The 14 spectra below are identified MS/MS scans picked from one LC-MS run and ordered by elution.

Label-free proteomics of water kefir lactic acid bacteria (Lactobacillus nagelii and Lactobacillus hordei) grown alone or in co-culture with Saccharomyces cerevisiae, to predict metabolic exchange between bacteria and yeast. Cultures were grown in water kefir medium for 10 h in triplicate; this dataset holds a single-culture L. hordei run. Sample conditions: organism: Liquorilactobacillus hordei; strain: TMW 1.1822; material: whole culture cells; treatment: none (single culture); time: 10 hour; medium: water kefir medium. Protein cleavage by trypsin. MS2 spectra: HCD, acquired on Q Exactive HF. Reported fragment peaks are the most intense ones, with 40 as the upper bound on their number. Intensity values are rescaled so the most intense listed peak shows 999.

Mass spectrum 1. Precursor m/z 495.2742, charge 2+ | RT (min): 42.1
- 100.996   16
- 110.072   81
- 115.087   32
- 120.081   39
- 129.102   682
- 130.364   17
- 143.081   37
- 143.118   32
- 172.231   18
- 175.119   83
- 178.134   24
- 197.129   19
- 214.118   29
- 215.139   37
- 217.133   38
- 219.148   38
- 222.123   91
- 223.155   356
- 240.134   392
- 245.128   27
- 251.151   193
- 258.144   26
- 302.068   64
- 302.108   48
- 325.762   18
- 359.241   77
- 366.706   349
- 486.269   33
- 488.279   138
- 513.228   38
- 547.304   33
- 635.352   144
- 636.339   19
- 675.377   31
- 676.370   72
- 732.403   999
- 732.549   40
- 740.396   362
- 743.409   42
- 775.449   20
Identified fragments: 175.119 [y_1]; 359.241 [y_3]; 488.279 [y_4]; 635.352 [y_5]; 732.403 [y_6]; 366.706 [y_6²⁺]; 258.144 [b_2]; 240.134 [b_2-H2O]; 486.269 [parent-H2O²⁺]; 217.133 [internal PF-CO]; 245.128 [internal PF]; 120.081 [imm(F)]
What it could be: {"EKPFEIAR": 0.99}
Modified residues: none
Backbone bonds with an ion: 5 of 7

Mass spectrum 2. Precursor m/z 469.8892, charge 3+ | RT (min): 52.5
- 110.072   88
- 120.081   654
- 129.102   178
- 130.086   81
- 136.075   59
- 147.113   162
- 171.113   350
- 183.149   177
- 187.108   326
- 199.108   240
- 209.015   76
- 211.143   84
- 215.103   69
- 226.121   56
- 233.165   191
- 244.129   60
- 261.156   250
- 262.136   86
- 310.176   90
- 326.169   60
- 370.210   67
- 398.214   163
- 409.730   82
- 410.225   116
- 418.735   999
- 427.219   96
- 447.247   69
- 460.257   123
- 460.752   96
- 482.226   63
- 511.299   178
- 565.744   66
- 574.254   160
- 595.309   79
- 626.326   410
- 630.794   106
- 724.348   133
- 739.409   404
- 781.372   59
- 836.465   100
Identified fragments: 147.113 [y_1]; 262.136 [y_2]; 781.372 [y_6]; 574.254 [y_9²⁺]; 630.794 [y_10²⁺]; 261.156 [b_2]; 129.102 [y_1-H2O]; 130.086 [y_1-NH3]; 244.129 [y_2-H2O]; 565.744 [y_9-NH3²⁺]; 233.165 [a_2]; 110.072 [imm(H)]; 120.081 [imm(F)]; 136.075 [imm(Y)]
What it could be: {"FLDNHNEYLDK": 0.99}
Modified residues: none
Backbone bonds with an ion: 5 of 10
Source protein: GTP cyclohydrolase (BSQ49_05915, A0A3Q8CXJ0)

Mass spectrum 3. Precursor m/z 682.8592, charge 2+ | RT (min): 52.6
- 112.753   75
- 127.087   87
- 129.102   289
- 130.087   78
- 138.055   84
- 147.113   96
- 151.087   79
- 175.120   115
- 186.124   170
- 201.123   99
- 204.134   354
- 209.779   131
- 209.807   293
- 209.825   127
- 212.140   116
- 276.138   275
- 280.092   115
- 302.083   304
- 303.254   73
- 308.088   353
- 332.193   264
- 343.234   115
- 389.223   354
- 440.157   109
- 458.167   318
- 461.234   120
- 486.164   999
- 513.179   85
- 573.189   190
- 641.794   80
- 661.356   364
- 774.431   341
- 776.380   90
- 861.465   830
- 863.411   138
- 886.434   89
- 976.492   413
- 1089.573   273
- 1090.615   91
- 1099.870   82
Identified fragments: 147.113 [y_1]; 204.134 [y_2]; 661.356 [y_7]; 776.380 [y_8]; 863.411 [y_9]; 976.492 [y_10]; 1089.573 [y_11]; 276.138 [b_2]; 389.223 [b_3]; 129.102 [y_1-H2O]; 130.087 [y_1-NH3]; 186.124 [y_2-H2O]; 212.140 [b_2-CH4SO]; 886.434 [b_8-H2O]
What it could be: {"M[Oxidation]KLLSDAEGSLGK": 0.99}
Modified residues: oxidation on M1
Backbone bonds with an ion: 7 of 12
Source protein: 2-Cys peroxiredoxin (BSQ49_00585, A0A3Q8CER3)

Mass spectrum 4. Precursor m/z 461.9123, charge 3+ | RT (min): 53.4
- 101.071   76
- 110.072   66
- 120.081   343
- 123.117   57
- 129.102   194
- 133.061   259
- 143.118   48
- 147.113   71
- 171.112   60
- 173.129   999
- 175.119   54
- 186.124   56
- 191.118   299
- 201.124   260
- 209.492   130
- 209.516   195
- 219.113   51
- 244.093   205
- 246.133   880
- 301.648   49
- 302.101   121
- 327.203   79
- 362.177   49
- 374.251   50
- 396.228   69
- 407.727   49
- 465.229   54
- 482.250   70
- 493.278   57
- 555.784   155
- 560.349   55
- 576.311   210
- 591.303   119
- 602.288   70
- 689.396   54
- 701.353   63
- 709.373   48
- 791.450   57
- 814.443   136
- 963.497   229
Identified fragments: 147.113 [y_1]; 465.229 [y_5]; 602.288 [y_6]; 301.648 [y_6²⁺]; 701.353 [y_7]; 814.443 [y_8]; 407.727 [y_8²⁺]; 244.093 [b_2]; 129.102 [y_1-H2O]; 101.071 [imm(Q)]; 110.072 [imm(H)]
What it could be: {"DQLNVLVHGSSSK": 0.90}
Modified residues: none
Backbone bonds with an ion: 6 of 12
Source protein: Endonuclease MutS2 (mutS2, A0A3S6QP20)

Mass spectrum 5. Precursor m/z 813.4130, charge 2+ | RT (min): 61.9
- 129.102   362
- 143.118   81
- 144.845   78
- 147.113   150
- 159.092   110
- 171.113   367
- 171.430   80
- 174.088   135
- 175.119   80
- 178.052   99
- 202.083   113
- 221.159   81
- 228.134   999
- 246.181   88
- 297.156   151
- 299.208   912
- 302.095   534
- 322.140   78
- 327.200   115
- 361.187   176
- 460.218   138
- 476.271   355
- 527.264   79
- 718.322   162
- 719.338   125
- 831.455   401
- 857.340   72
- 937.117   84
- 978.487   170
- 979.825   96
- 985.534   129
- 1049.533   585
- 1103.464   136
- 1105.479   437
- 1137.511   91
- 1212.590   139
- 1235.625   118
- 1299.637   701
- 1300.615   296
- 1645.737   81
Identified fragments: 147.113 [y_1]; 246.181 [y_2]; 476.271 [y_4]; 831.455 [y_8]; 978.487 [y_9]; 1049.533 [y_10]; 1212.590 [y_11]; 171.113 [b_2]; 228.134 [b_3]; 327.200 [b_4]; 129.102 [y_1-H2O]; 985.534 [y_10-CH4SO]; 1235.625 [y_12-CH4SO]; 143.118 [a_2]; 299.208 [a_4]; 322.140 [internal SYA]
What it could be: {"VAGVSYAM[Oxidation]GNAITEVK": 0.99}
Modified residues: oxidation on M8
Backbone bonds with an ion: 10 of 15
Source protein: HAD family hydrolase (BSQ49_03215, A0A3Q8C8Y8)

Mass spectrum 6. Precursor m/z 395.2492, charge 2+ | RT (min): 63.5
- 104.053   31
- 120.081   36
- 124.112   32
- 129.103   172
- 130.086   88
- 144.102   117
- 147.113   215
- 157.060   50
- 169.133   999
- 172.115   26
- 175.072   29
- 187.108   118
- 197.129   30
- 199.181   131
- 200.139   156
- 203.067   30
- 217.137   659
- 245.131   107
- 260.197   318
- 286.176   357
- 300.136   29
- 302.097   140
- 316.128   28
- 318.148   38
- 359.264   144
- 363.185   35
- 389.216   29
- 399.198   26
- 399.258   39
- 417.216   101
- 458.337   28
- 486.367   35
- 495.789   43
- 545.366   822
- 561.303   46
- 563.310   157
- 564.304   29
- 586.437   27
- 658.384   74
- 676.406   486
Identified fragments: 147.113 [y_1]; 260.197 [y_2]; 359.264 [y_3]; 458.337 [y_4]; 545.366 [y_5]; 676.406 [y_6]; 245.131 [b_2]; 129.103 [y_1-H2O]; 130.086 [y_1-NH3]; 217.137 [a_2]; 187.108 [internal SV]; 286.176 [internal SVV]; 300.136 [internal MSV-H2O]; 318.148 [internal MSV]; 399.258 [internal SVVI]; 417.216 [internal MSVV]; 104.053 [imm(M)]
What it could be: {"LMSVVIK": 0.99}
Modified residues: none
Backbone bonds with an ion: 6 of 6
Source protein: P-type Ca(2+) transporter (BSQ49_00870, A0A3Q8C8D5)

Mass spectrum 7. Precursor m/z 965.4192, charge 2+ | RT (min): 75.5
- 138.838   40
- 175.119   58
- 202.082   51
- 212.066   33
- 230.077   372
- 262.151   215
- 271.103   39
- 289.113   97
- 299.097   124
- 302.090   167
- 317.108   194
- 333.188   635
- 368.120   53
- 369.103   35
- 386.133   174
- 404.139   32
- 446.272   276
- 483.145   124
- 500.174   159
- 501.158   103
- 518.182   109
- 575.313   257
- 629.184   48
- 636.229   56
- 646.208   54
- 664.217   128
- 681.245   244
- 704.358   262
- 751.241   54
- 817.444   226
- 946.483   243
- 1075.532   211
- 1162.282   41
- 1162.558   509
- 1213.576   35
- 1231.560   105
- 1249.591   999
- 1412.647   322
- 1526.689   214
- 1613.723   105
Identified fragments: 175.119 [y_1]; 262.151 [y_2]; 333.188 [y_3]; 446.272 [y_4]; 575.313 [y_5]; 704.358 [y_6]; 817.444 [y_7]; 946.483 [y_8]; 1075.532 [y_9]; 1162.558 [y_10]; 1249.591 [y_11]; 1412.647 [y_12]; 1526.689 [y_13]; 1613.723 [y_14]; 230.077 [b_2]; 317.108 [b_3]; 404.139 [b_4]; 518.182 [b_5]; 681.245 [b_6]; 212.066 [b_2-H2O]; 299.097 [b_3-H2O]; 386.133 [b_4-H2O]; 500.174 [b_5-H2O]; 501.158 [b_5-NH3]; 664.217 [b_6-NH3]; 202.082 [a_2]; 289.113 [a_3]
What it could be: {"DNSSNYSSEELEEIASR": 0.99}
Modified residues: none
Backbone bonds with an ion: 15 of 16
Source protein: HIT family protein (BSQ49_07985, A0A3S6QQ05)

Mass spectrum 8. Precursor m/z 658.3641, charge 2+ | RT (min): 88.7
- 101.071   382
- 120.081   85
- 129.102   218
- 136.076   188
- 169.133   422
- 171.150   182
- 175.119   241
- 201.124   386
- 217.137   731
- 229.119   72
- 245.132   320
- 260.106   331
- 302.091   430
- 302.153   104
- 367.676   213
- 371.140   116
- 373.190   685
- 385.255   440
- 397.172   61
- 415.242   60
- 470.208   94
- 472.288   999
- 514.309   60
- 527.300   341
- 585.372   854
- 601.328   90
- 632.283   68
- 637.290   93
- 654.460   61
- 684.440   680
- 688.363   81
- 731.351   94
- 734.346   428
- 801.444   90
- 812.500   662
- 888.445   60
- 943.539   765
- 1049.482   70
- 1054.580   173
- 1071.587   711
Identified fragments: 175.119 [y_1]; 385.255 [y_3]; 472.288 [y_4]; 585.372 [y_5]; 684.440 [y_6]; 812.500 [y_7]; 943.539 [y_8]; 1071.587 [y_9]; 245.132 [b_2]; 373.190 [b_3]; 632.283 [b_5]; 731.351 [b_6]; 1054.580 [y_9-NH3]; 527.300 [y_9-H2O²⁺]; 217.137 [a_2]; 201.124 [internal LS]; 260.106 [internal MQ]; 101.071 [imm(Q)]
What it could be: {"IMQMQVLSPLR": 0.99}
Modified residues: none
Backbone bonds with an ion: 8 of 10
Source protein: 3-oxoacyl-ACP reductase (BSQ49_03350, A0A3Q8C929)
Likely interfering peptide: GMLIVLSGPSGVGK [z=2] - 302.153 [b_3]; 514.309 [b_5]; 601.328 [y_7]; 688.363 [y_8]; 801.444 [y_9]

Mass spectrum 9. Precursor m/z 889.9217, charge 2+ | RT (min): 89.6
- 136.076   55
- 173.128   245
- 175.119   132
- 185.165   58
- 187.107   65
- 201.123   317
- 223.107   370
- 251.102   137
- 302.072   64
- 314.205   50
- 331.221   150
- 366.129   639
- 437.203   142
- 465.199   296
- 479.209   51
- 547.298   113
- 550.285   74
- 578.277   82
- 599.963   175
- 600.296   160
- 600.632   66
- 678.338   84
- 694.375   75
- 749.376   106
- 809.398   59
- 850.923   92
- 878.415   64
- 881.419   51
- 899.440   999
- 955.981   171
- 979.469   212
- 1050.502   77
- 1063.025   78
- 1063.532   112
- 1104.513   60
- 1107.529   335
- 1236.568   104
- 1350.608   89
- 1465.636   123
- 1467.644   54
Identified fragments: 175.119 [y_1]; 547.298 [y_4]; 678.338 [y_5]; 749.376 [y_6]; 878.415 [y_7]; 979.469 [y_8]; 1050.502 [y_9]; 1107.529 [y_10]; 1236.568 [y_11]; 1350.608 [y_12]; 1465.636 [y_13]; 201.123 [b_2]; 314.205 [b_3]; 173.128 [a_2]
What it could be: {"TVLDNEGATEAMSWVR": 0.99}
Modified residues: none
Backbone bonds with an ion: 12 of 15
Source protein: Pyruvate carboxylase (BSQ49_07335, A0A3Q8CDK1)

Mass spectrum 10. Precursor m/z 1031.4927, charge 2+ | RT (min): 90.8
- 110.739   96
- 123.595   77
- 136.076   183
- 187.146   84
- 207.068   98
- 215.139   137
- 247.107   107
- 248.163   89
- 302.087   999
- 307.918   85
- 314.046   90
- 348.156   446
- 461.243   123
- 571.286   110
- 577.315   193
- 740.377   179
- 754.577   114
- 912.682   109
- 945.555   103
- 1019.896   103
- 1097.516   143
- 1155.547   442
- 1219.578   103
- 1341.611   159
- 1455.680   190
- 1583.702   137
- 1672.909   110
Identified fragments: 248.163 [y_2]; 577.315 [y_5]; 740.377 [y_6]; 1155.547 [y_10]; 1341.611 [y_11]; 1455.680 [y_12]; 1583.702 [y_13]; 247.107 [b_2-H2O]; 348.156 [b_3-H2O]; 461.243 [b_4-H2O]; 215.139 [internal TI]; 136.076 [imm(Y)]
What it could be: {"YTTIQNWSDNVYSLETK": 0.90}
Modified residues: none
Backbone bonds with an ion: 7 of 16
Source protein: Fe-S cluster assembly protein SufB (BSQ49_06965, A0A3Q8C9R6)

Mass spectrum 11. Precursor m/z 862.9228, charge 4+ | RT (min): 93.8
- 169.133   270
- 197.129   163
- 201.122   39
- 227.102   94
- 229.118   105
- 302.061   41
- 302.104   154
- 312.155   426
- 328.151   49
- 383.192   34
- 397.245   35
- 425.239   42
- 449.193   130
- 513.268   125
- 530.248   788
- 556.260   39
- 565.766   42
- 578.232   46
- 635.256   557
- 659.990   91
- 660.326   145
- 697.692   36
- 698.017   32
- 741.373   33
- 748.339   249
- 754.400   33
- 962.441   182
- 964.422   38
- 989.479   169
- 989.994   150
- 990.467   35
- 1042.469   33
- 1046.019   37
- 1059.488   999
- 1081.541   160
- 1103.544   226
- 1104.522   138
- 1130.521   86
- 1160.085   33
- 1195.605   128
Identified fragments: 449.193 [y_3]; 578.232 [y_4]; 635.256 [y_5]; 748.339 [y_6]; 962.441 [y_8]; 1059.488 [y_9]; 530.248 [y_9²⁺]; 1130.521 [y_10]; 565.766 [y_10²⁺]; 229.118 [b_2]; 556.260 [b_5]; 741.373 [b_7]; 1046.019 [b_19²⁺]; 697.692 [b_19³⁺]; 1103.544 [b_20²⁺]; 1160.085 [b_21²⁺]; 1195.605 [b_22²⁺]; 1042.469 [y_9-NH3]; 201.122 [a_2]; 169.133 [internal PV-CO]; 197.129 [internal PV]; 227.102 [internal PE]; 312.155 [internal PVD]; 328.151 [internal PET]; 383.192 [internal APVD]; 425.239 [internal PVDL]; 513.268 [internal PETGK]
What it could be: {"LDPETGKPTLNLNDKGSYFDLAPVDLGENC[Carbamidomethyl]R": 0.90}
Modified residues: carbamidomethylation on C30
Backbone bonds with an ion: 12 of 30
Source protein: Glutamine synthetase (BSQ49_07685, A0A3Q8CEV0)

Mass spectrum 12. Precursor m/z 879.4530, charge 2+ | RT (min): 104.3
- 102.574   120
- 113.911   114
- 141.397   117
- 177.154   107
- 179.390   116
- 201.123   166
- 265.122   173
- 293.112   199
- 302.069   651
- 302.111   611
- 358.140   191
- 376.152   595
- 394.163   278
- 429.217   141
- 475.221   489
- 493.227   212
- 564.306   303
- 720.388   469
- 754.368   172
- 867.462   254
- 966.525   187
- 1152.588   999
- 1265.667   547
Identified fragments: 564.306 [y_5]; 720.388 [y_7]; 867.462 [y_8]; 966.525 [y_9]; 1152.588 [y_11]; 1265.667 [y_12]; 293.112 [b_2]; 394.163 [b_3]; 493.227 [b_4]; 376.152 [b_3-H2O]; 475.221 [b_4-H2O]; 265.122 [a_2]; 201.123 [internal TV]
What it could be: {"EYTVLGEVFGVTTQSK": 0.99}
Modified residues: none
Backbone bonds with an ion: 8 of 15
Source protein: UPF0145 protein BSQ49_10465 (BSQ49_10465, A0A3Q8CD68)

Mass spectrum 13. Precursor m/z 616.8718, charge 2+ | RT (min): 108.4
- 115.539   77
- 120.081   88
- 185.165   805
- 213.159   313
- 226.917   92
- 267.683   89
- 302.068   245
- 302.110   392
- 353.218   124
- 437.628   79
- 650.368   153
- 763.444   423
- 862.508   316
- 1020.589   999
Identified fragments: 650.368 [y_5]; 763.444 [y_6]; 862.508 [y_7]; 1020.589 [y_9]; 213.159 [b_2]; 353.218 [b_4-H2O]; 185.165 [a_2]; 120.081 [imm(F)]
What it could be: {"VIGTVISQLFR": 0.90}
Modified residues: none
Backbone bonds with an ion: 4 of 10
Source protein: Spermidine/putrescine import ATP-binding protein PotA (potA, A0A3S6QQK8)

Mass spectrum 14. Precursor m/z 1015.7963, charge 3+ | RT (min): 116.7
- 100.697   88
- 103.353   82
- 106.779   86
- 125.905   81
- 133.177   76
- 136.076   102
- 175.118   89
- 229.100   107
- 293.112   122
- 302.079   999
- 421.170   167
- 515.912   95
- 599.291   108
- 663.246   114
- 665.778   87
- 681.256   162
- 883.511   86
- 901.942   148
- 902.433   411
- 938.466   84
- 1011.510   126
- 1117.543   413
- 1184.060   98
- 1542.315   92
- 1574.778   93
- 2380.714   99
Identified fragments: 175.118 [y_1]; 599.291 [y_4]; 1011.510 [y_17²⁺]; 1117.543 [y_19²⁺]; 293.112 [b_2]; 421.170 [b_3]; 681.256 [b_5]; 663.246 [b_5-H2O]; 136.076 [imm(Y)]
What it could be: {"YEQMEMPDFGPDLSTLDLNHINYFR": 0.90}
Modified residues: none
Backbone bonds with an ion: 7 of 24
Source protein: Fe-S cluster assembly protein SufB (BSQ49_06965, A0A3Q8C9R6)